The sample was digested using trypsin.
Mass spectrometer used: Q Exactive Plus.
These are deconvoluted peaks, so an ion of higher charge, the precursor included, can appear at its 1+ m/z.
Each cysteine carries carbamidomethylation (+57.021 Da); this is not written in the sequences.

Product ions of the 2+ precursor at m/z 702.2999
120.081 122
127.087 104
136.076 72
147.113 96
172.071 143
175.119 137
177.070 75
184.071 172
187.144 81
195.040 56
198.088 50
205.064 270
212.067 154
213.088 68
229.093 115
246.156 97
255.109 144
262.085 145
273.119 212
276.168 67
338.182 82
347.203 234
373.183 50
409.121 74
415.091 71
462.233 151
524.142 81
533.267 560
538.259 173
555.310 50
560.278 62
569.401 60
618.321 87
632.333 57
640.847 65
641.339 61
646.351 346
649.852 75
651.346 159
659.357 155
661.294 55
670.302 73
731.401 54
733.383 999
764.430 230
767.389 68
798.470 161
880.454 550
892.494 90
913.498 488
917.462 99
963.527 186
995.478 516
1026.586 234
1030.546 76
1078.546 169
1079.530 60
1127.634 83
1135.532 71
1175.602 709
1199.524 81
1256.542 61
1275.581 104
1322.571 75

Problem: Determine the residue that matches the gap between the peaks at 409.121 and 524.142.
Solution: A residue mass of 115.027, that of aspartate (D), matches the observed gap of 115.021.

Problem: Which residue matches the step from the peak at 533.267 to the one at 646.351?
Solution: Subtraction gives 113.084, which matches the residue mass of leucine or isoleucine (L/I) (113.084).

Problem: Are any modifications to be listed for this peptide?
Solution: Yes, the peptide has oxidation on M1 and oxidation on M4.

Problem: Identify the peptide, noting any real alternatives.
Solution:
1) M[+15.9949]GGM[+15.9949]DFSIADATR (prob. 0.99)

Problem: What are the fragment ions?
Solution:
m/z 175.119: y1
m/z 276.168: y2
m/z 347.203: y3
m/z 462.233: y4
m/z 533.267: y5
m/z 646.351: y6
m/z 733.383: y7
m/z 880.454: y8
m/z 995.478: y9
m/z 1199.524: y11
m/z 205.064: b2
m/z 262.085: b3
m/z 409.121: b4
m/z 524.142: b5
m/z 1135.532: y11-CH4SO
m/z 198.088: b3-CH4SO
m/z 177.070: a2
m/z 670.302: prec-CH4SO^2
m/z 120.081: immonium F